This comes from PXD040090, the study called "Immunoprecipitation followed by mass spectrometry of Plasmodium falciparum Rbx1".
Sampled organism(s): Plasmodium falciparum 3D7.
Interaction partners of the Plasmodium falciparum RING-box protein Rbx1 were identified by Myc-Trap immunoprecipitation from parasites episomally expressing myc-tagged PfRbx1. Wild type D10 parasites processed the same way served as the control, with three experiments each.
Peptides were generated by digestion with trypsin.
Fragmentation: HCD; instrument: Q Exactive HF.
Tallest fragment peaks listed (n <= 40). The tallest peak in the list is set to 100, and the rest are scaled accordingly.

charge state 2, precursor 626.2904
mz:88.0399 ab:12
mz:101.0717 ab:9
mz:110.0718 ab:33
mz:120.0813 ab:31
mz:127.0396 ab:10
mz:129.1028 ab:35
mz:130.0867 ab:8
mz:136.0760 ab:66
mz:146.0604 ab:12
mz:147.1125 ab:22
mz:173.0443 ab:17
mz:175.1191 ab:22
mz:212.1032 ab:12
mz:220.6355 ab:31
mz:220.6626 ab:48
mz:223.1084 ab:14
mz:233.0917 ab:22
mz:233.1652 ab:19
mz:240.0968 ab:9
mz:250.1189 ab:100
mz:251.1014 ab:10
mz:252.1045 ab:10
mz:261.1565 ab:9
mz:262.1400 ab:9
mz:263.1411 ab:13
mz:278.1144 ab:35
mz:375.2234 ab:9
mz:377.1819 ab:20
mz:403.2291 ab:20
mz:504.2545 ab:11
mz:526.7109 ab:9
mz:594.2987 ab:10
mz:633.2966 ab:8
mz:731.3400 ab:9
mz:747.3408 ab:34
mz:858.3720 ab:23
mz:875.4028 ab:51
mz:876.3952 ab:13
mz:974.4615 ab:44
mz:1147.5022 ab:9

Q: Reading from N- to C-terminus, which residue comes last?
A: The residue is arginine (R).

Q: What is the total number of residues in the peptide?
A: 10 amino acid residues.

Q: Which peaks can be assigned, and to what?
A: y1 175.1191, y4 504.2545, y5 633.2966, y6 747.3408, y7 875.4028, y8 974.4615, b2 278.1144, b3 377.1819, y7-17 858.3720, a2 250.1189, internal YV 263.1411, immonium Q 101.0717, immonium Y 136.0760

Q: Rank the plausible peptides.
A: NYVQNENTNR
ID confidence: near certain, 99%
Alternatives: none close

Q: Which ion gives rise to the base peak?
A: Peak at m/z 250.1189, assigned a2: the first 2 residues (NY), charge 1+, minus CO.

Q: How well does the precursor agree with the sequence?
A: +1.8 ppm, based on a calculated m/z of 626.2893.

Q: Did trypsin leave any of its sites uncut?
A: None were missed.